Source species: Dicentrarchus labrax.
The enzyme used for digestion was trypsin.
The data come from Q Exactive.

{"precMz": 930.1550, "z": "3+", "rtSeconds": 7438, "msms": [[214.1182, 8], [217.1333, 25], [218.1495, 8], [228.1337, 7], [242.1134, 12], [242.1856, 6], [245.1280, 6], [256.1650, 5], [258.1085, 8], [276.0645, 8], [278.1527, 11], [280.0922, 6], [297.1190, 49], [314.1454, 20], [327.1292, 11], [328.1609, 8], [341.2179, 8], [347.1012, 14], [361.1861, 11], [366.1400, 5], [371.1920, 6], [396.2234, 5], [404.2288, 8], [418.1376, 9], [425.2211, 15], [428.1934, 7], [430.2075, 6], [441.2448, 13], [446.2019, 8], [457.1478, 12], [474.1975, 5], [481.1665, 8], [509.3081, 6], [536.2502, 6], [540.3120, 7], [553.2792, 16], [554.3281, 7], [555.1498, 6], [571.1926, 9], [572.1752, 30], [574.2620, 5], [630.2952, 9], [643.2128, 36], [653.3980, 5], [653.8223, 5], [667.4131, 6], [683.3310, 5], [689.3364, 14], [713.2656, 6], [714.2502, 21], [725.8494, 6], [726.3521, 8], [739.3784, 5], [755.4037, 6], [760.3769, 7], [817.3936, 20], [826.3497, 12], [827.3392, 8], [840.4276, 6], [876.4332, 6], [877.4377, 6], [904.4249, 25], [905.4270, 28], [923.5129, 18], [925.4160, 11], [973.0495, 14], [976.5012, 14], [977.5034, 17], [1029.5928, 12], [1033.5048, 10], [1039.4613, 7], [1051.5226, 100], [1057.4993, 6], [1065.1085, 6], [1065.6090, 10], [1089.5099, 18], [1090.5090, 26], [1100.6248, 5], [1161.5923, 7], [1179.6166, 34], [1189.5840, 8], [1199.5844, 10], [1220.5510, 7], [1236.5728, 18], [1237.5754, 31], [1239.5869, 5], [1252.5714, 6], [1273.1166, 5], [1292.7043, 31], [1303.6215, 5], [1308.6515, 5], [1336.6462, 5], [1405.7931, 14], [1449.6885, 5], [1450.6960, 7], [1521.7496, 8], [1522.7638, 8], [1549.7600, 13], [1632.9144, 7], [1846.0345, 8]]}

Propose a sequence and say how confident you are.
QGQC(cam)DAALVGGVNLLLKPNTSVQFMK, probability 99%

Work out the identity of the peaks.
1051.52 = y9 | 297.12 = b3-17 | 643.21 = b6-17 | 1179.62 = y10 | 1292.70 = y11 | 572.18 = b5-17 | 714.25 = b7-17 | 314.15 = b3 | 923.51 = y17^2+ | 553.28 = y4 | 425.22 = y3 | 347.10 = int. C(cam)DA | 1405.79 = y12 | 973.05 = y18^2+ | 441.24 = int. KPNT | 826.35 = b8-18 | 1029.59 = y19^2+ | 457.15 = b4-17 | 278.15 = y2 | 925.42 = b9-18 | 361.19 = y6-18^2+ | 1033.50 = y9-18 | 1065.61 = y20^2+ 13C | 571.19 = b5-18 | 418.14 = int. C(cam)DAA | 341.22 = int. NLL | 827.34 = b8-17 | 214.12 = int. VN | 328.16 = int. GGVN | 1846.03 = y17 | 258.11 = int. DAA | 276.06 = int. C(cam)D | 1632.91 = y14 | 228.13 = int. NL | 1039.46 = b11-18 | 1252.57 = b13-18 | 242.19 = int. LK | 1065.11 = y20^2+ | 536.25 = y4-17 | 371.19 = int. DAAL | 840.43 = y7 | 713.27 = b7-18 | 256.17 = int. AAL | 739.38 = y6 | 1100.62 = y21^2+

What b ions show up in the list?
b3.